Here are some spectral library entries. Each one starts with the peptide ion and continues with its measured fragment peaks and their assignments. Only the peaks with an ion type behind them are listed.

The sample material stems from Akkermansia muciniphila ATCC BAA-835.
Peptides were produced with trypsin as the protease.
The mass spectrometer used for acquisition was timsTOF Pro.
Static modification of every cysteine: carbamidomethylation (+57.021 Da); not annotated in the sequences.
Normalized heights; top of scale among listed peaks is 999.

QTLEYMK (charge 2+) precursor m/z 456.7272
260.142 75 y(2)-H2O
278.154 493 y(2)
325.184 131 b(3)-H2O
326.171 112 b(3)-NH3
342.173 74 y(5)^2
406.193 170 LEY internal
441.216 781 y(3)
454.227 424 b(4)-H2O
472.244 97 b(4)
507.240 156 TLEY internal
552.247 628 y(4)-H2O
570.256 999 y(4)
617.289 793 b(5)-H2O
683.341 872 y(5)
748.330 124 b(6)-H2O
784.384 434 y(6)
Estimated confidence: high

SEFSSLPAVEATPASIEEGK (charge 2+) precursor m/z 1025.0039
333.177 39 y(3)
346.136 18 b(3)-H2O
399.184 19 EATP internal
433.172 26 b(4)-H2O
451.183 19 b(4)
462.217 62 y(4)
520.201 70 b(5)-H2O
538.211 55 b(5)
569.291 20 PAVEAT internal
623.299 135 a(6)
633.284 408 b(6)-H2O
651.294 422 b(6)
819.385 40 b(8)
830.420 191 y(8)
843.432 21 y(17)^2
900.441 34 b(9)-H2O
918.457 89 b(9)
931.471 77 y(9)
1002.517 39 y(10)
1118.527 19 b(11)
1131.554 52 y(11)
1398.707 183 y(14)
1511.783 55 y(15)
2048.995 999 parent
Estimated confidence: high

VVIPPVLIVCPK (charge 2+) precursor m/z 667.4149
312.229 281 b(3)
404.194 146 y(3)
414.757 96 y(7)^2
463.282 566 y(8)^2
503.263 159 y(4)
520.350 227 PPVLI internal
568.349 615 y(10)^2
616.346 266 y(5)
729.429 364 y(6)
828.499 366 y(7)
925.554 736 y(8)
1022.606 999 y(9)
1135.688 148 y(10)
Estimated confidence: high

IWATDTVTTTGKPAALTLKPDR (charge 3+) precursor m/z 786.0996
272.176 130 a(2)
287.170 30 TGK internal
300.171 166 b(2)
371.207 60 b(3)
515.294 40 y(4)
541.324 37 y(10)^2
587.279 57 b(5)
628.382 44 y(5)
688.333 43 b(6)
729.424 30 y(6)
842.501 24 y(7)
1081.635 121 y(10)
1367.800 65 y(13)
1468.849 59 y(14)
1668.958 122 y(16)
1770.009 141 y(17)
1885.037 184 y(18)
1986.084 425 y(19)
2039.116 36 y(20)-H2O
2057.123 599 y(20)
2243.195 353 y(21)
2356.280 999 parent
Estimated confidence: high